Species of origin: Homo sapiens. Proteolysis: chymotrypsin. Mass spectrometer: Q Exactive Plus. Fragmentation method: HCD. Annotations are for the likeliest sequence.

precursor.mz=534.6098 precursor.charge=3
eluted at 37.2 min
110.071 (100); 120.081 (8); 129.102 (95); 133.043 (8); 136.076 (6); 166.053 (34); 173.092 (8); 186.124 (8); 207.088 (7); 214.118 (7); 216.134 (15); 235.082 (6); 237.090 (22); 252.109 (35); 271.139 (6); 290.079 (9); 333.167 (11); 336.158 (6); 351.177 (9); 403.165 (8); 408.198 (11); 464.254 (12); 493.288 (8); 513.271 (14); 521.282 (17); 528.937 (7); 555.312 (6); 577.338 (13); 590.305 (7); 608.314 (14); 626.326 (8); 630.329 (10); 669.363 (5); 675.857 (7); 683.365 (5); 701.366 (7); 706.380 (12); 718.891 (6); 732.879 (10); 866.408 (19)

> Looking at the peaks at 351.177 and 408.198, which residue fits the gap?
Observed 57.021, residue mass 57.021, matched to glycine (G).

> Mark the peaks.
166.05 is y1; 237.09 is y2; 336.16 is y3; 464.25 is y4; 577.34 is y5; 706.38 is y6; 866.41 is y7; 626.33 is y11^2; 675.86 is y12^2; 732.88 is y13^2; 252.11 is b2; 351.18 is b3; 408.20 is b4; 521.28 is b5; 608.31 is b6; 683.37 is b12^2; 718.89 is b13^2; 173.09 is y2-64; 235.08 is b2-17; 333.17 is b3-18; 590.31 is b6-18; 493.29 is a5; 528.94 is precursor-17^3; 186.12 is internal NV-28; 214.12 is internal NV; 216.13 is internal SK; 271.14 is internal NVG; 290.08 is internal C[Carbamidomethyl]E; 403.17 is internal C[Carbamidomethyl]EI; 110.07 is immonium H; 133.04 is immonium C(cam)

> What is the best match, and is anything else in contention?
HNVGLSKC[Carbamidomethyl]EIKVAM[Oxidation]
ID confidence: 99%

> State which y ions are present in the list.
y1, y2, y3, y4, y5, y6, y7, y11, y12 and y13.

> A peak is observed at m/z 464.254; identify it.
At m/z 464.254: y4, corresponding to the last 4 residues (KVAM), charge 1+.

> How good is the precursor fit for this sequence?
theoretical_mz=534.6095; error=+0.6 ppm.

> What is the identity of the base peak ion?
Peak m/z 110.071 -> immonium H: the immonium ion of histidine.